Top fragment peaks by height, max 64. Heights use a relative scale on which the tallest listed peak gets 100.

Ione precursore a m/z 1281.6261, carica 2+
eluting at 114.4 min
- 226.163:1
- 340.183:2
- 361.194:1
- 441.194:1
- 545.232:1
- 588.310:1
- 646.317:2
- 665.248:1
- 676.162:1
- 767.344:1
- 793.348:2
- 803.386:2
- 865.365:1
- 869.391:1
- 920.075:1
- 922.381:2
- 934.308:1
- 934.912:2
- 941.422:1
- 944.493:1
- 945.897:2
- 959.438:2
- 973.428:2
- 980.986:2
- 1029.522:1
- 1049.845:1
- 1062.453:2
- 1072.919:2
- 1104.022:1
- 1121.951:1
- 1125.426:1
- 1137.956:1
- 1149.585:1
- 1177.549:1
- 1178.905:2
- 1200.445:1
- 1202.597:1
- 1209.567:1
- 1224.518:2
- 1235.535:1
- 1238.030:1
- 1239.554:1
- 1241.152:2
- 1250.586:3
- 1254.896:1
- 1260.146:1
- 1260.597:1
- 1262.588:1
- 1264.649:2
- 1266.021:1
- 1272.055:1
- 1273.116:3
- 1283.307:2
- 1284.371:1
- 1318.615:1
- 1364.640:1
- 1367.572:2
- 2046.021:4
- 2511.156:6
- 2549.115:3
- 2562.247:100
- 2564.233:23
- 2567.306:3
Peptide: VQQM(ox)IGQIDGLISQLEM(ox)DQQAGK
How sure: 0.90
Modifications: oxidation on M4 and oxidation on M17; Formula: C106H180N30O39S2; Mass error: -3.5 ppm; Matched intensity: 52%; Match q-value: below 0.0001; Species: Homo sapiens; Neutral mass: 2561.238 Da
Peak annotations: 2562.247 parent; 1250.586 y(11); 1273.116 parent-17^2; 646.317 y(6); 922.381 y(8); 793.348 y(7); 1104.022 y(20)^2; 1029.522 b(9)

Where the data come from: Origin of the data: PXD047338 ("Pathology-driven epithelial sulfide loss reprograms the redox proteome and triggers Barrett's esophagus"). The sample was taken from Homo sapiens. Conditions of this sample: material: esophageal biopsy. Proteolytic enzyme: trypsin. Source instrument: timsTOF Pro 2.